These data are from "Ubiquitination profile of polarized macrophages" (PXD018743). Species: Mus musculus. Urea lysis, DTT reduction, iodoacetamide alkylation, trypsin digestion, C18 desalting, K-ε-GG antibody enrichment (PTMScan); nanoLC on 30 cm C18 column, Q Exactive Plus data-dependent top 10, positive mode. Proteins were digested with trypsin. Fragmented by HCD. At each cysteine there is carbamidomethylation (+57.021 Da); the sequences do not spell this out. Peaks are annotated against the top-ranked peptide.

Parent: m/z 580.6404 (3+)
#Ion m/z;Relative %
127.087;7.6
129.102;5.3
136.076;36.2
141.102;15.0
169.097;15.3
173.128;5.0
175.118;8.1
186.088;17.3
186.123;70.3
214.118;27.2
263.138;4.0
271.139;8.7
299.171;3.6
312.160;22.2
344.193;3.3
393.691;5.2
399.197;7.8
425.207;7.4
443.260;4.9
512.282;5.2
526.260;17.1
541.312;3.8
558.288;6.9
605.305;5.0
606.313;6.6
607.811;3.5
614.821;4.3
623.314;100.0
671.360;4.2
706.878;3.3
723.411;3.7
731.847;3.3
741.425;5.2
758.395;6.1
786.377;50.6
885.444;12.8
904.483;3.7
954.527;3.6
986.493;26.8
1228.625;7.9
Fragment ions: 175.118 (y1 +R) | 526.260 (y4 +TSY) | 623.314 (y5 +P) | 312.160 (y5++) | 786.377 (y6 +Y) | 393.691 (y6++) | 885.444 (y7 +V) | 986.493 (y8 +T) | 1228.625 (y9 +K[GG]) | 614.821 (y9++) | 671.360 (y10++ +I) | 214.118 (b2 +NV) | 271.139 (b3 +G) | 399.197 (b4 +Q) | 512.282 (b5 +I) | 954.527 (b8 +K[GG]TV) | 605.305 (y5-H2O) | 186.123 (a2) | 186.088 (GQ internal) | 263.138 (VY internal) | 299.171 (GQI internal) | 344.193 (K[GG]T internal) | 443.260 (K[GG]TV internal) | 541.312 (GQIK[GG] internal) | 136.076 (Y immonium)
Matches:
1) NVGQIK[GG]TVYPTSYR - 0.99
Elemental formula: C77H122N22O24
Calculated monoisotopic mass: 1738.9002 Da
Error: -0.5 ppm
Share of listed intensity explained: 82%
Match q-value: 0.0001
Protein: DNA replication factor Cdt1 (Cdt1, Q8R4E9)
Position in protein: 248-261
Protein's organism: Mus musculus
Measured neutral mass: 1738.899 Da
Residues the ladder does not order: N1-V2, T11-Y13